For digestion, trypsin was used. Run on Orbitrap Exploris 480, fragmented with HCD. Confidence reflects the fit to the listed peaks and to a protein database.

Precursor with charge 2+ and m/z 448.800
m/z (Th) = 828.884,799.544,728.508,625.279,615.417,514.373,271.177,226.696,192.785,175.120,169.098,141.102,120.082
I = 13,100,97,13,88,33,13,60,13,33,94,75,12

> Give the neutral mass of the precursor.
It comes to 895.585 Da, via (m/z − 1.00728) × 2.

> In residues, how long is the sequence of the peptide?
Its length is 8 residues.

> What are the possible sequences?
PAITLLIR
Estimated confidence: secure, 99%

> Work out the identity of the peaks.
a2 141.102; b2 169.098; y1 175.120; y2-NH3 271.177; y4 514.373; y5 615.417; y6 728.508; y7 799.544